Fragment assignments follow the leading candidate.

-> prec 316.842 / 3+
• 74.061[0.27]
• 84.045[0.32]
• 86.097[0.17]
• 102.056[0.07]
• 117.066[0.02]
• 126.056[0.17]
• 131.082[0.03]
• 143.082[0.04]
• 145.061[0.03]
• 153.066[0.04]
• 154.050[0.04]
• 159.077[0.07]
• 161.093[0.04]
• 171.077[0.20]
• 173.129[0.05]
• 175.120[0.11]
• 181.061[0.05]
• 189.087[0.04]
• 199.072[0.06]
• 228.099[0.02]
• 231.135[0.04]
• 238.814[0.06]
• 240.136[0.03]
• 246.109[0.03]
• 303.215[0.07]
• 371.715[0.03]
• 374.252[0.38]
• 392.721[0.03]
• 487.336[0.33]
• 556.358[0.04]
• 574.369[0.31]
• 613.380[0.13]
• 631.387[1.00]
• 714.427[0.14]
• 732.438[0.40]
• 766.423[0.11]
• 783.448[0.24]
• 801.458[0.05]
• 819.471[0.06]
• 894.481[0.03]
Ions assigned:
74.061: imm(T)
84.045: imm(E-H2O)
86.097: imm(L/I)
102.056: a(1)
117.066: internal GS-CO
131.082: internal TG-CO
145.061: internal GS
159.077: internal TG
175.120: y(1)
189.087: a(2)
199.072: b(2)-H2O
228.099: internal STG-H2O
246.109: internal STG
303.215: y(2)
374.252: y(3)
487.336: y(4)
556.358: y(5)-H2O
574.369: y(5)
613.380: y(6)-H2O
631.387: y(6)
714.427: y(7)-H2O
732.438: y(7)
801.458: y(8)-H2O
819.471: y(8)
Candidate peptides: {"ESTGSIAKR": 0.99}
Modifications: none; Theoretical neutral mass: 947.5036 Da; Intensity explained: 78%; Bond coverage: 8 of 8; Protein: Fructose-bisphosphate aldolase A (ALDOA, P04075); Position in protein: 35-43; Measured neutral mass: 947.504 Da

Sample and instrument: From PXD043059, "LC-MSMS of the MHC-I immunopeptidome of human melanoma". Derived from Homo sapiens. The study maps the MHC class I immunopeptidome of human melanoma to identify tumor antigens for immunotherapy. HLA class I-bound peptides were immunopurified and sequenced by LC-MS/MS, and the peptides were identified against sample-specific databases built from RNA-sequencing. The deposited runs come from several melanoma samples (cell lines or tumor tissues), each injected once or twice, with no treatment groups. The spectra come from peptides that were not subjected to protease digestion. Acquired on orbitrap.